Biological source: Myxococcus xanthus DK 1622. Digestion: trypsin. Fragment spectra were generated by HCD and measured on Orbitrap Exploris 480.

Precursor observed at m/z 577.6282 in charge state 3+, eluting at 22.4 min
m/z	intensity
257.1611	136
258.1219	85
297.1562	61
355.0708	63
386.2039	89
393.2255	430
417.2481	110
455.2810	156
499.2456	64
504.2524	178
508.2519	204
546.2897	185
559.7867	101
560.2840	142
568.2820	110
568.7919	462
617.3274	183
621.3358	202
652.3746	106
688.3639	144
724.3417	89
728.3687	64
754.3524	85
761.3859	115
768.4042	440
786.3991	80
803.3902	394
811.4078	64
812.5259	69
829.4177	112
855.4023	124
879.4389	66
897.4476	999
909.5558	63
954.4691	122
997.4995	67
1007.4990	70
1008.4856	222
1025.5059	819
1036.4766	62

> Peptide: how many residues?
Residues: 15.

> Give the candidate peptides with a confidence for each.
AWNKLDTVDAAEIER
Reliability: firm, 99%

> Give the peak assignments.
b2	258.1219
y3	417.2481
y4	546.2897
y5	617.3274
y6	688.3639
b6	728.3687
y7	803.3902
b7-H2O	811.4078
b7	829.4177
b9-H2O	1025.5059
Further peaks fit a co-eluting peptide: KQEFLDFAR (2+), giving b2 257.1611, b3 386.2039, y3 393.2255, y4 508.2519, y5 621.3358, b6 761.3859, y6 768.4042, y7 897.4476